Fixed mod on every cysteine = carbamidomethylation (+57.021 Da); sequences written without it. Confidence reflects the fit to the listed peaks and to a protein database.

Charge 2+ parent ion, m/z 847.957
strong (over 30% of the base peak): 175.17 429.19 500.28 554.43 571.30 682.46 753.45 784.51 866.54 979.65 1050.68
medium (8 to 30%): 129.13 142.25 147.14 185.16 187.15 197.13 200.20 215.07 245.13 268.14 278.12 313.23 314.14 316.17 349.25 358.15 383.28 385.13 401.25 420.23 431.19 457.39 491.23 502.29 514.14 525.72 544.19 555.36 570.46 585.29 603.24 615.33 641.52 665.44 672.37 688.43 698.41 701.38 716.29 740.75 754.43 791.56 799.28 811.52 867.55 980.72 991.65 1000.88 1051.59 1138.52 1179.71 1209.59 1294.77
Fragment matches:
y1 +R	175.17
y4 +GPK	457.39
y5 +P	554.43
y6 +Q	682.46
y7 +A	753.45
y8 +L	866.54
y9 +L	979.65
y10 +A	1050.68
y11 +E	1179.71
y12 +D	1294.77
y15++ +TAD	791.56
b2 +LT	215.07
b4 +AD	401.25
b7 +DEA	716.29
y6-NH3	665.44
b2-H2O	197.13
b3-H2O	268.14
b7-H2O	698.41
a2	187.15
a7	688.43
y3-NH3 or b4-H2O	383.28
y5 13C	555.36
y7 13C	754.43
y8 13C	867.55
y9 13C	980.72
y10 13C	1051.59
Proposed sequence: LTADDEALLAQPGPKR
Assignment confidence: 99%
Alternative assignments: n/a
Modifications: none; Chemical formula: C73H123N21O25; Backbone bonds with an ion: 12 of 15; Organism: Mycolicibacterium smegmatis

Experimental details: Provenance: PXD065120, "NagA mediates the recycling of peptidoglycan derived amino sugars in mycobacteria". The sample was prepared from Mycolicibacterium smegmatis. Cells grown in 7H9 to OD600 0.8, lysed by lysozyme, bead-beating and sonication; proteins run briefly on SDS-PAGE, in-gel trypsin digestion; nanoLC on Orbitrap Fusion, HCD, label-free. Recorded for this sample: material: whole cells; medium: Middlebrook 7H9; time: mid-exponential phase (OD600 0.8); genotype: wild type. The proteins underwent trypsin digestion. The experiment used Orbitrap Fusion as its mass spectrometer. Fragment masses are of low resolution, good to about 0.5 m/z.